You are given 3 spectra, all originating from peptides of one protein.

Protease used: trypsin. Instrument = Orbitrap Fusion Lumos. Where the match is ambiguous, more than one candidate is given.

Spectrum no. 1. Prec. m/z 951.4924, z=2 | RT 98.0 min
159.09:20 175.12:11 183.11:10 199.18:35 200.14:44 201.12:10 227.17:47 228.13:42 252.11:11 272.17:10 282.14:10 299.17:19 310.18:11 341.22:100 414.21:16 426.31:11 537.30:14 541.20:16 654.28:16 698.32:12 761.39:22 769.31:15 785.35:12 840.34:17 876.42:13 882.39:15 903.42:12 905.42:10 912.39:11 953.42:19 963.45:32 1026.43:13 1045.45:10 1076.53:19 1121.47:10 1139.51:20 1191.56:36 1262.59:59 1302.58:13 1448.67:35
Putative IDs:
* LLNLWADISDSHNLYK, 99%
Annotated peaks:
b3	341.22
y11	1262.59
b2	227.17
int. LN-CO	200.14
int. LN	228.13
y10	1191.56
a2	199.18
y12	1448.67
y8	963.45
y6	761.39
imm(W)	159.09
y9	1076.53
int. NLW	414.21
y4	537.30
y7	876.42
y2	310.18
int. HN	252.11
int. IS-H2O	183.11
int. IS	201.12

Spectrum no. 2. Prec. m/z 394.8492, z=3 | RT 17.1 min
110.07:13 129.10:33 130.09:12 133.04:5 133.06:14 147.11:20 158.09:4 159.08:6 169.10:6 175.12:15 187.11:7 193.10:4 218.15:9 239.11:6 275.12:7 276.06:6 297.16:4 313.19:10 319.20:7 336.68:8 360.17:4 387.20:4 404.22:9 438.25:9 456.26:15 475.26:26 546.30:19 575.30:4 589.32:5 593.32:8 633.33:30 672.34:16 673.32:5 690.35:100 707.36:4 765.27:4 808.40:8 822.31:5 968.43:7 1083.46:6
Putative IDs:
* VDC(cam)TNHHTAK, 99%
Annotated peaks:
y1-H2O	129.10
y1	147.11
y4	456.26
y1-NH3	130.09
y2	218.15
y4-H2O	438.25
y7	808.40
y5	593.32
y3	319.20
a2	187.11
y8	968.43
y9	1083.46
imm(C(cam))	133.04
y6	707.36
y5-H2O	575.30
y5++	297.16

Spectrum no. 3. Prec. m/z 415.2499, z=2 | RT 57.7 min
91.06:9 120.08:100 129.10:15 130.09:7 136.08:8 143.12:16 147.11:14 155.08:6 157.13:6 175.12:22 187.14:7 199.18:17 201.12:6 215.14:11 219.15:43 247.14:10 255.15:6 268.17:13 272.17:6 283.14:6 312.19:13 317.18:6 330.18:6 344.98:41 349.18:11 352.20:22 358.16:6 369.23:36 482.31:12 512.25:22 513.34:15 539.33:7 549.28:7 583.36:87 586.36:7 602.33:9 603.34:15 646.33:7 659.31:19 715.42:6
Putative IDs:
* FVTLPPR, 99%
Annotated peaks:
imm(F)	120.08
y5	583.36
a2	219.15
y3	369.23
y3-NH3	352.20
y1	175.12
int. TLP	312.19
y4	482.31
int. TL	215.14
b2	247.14
int. TL-CO	187.14
y2	272.17
b3-H2O	330.18
y2-NH3	255.15
int. VT	201.12

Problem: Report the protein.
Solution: N-acetyltransferase domain-containing protein (g.21942, A0A1B6FGQ4, Cuerna arida).

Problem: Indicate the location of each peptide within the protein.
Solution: LLNLWADISDSHNLYK (124-139), VDCTNHHTAK (185-194), FVTLPPR (201-207).

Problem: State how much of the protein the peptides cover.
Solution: 14% of the protein: 33 of 240 residues.